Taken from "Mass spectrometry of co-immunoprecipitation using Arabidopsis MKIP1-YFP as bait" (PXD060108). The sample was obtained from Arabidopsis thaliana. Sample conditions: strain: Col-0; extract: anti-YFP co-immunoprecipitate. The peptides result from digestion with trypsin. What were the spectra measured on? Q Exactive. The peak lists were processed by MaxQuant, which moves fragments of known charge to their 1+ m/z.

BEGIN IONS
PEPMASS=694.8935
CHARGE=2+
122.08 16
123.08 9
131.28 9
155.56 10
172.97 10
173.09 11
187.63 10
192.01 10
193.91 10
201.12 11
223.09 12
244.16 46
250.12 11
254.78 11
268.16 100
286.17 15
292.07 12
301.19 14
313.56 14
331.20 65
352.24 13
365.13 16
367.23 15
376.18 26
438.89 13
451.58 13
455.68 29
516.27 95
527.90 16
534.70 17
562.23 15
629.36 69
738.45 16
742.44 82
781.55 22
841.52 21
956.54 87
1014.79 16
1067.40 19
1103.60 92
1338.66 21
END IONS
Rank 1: ATLFDVLLGGASPK
Certainty: 99%
Next best: -
Modifications: none
Error: +1.0 ppm
Intensity explained: 63%
Backbone bonds with an ion: 9 of 13
Residues whose order the peaks leave open: A1-T2, G9-A11, P13-K14
Annotation: b2 at 173.09; y2 at 244.16; b3-H2O at 268.16; b3 at 286.17; y3 at 331.20; internal LFD at 376.18; y6 at 516.27; y7 at 629.36; y8 at 742.44; y9 at 841.52; y10 at 956.54; y11 at 1103.60